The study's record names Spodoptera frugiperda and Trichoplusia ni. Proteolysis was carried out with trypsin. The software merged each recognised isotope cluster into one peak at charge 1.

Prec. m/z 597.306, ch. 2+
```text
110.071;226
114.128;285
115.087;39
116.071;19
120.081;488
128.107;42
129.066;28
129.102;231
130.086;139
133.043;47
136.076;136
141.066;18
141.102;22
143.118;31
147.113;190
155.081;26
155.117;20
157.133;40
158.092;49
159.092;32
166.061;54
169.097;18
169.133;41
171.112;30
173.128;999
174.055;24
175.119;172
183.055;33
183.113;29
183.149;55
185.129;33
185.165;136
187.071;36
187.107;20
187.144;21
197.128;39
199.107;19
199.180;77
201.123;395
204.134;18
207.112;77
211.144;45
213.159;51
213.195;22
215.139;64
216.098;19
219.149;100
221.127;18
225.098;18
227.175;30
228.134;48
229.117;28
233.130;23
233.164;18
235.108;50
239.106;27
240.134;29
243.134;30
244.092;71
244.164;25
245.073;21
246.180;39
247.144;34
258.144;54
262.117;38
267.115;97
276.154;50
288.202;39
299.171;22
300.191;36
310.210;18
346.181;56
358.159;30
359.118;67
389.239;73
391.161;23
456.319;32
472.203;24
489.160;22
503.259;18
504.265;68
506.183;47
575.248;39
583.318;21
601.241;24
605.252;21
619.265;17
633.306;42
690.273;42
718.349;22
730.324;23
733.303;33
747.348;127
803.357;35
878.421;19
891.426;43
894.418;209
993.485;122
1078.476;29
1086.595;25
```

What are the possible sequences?
SIVFNEDLEK
Confidence: 99%

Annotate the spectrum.
y1+ = 147.113 | y2+ = 276.154 | y3+ = 389.239 | y4+ = 504.265 | y5+ = 633.306 | y6+ = 747.348 | y7+ = 894.418 | y8+ = 993.485 | b2+ = 201.123 | b3+ = 300.191 | y1-H2O+ = 129.102 | y1-NH3+ = 130.086 | y2-H2O+ = 258.144 | y6-NH3+ = 730.324 | b2-H2O+ = 183.113 | a2+ = 173.128 | internal IV-CO = 185.165 | internal IV = 213.159 | internal LE-CO = 215.139 | internal NE-CO = 216.098 | internal VF-CO = 219.149 | internal DL = 229.117 | internal LE = 243.134 | internal NE = 244.092 | internal VF = 247.144 | internal FN = 262.117 | internal EDL = 358.159 | internal NED = 359.118 | internal FNE = 391.161 | internal NEDL = 472.203 | internal FNED = 506.183 | imm(F) = 120.081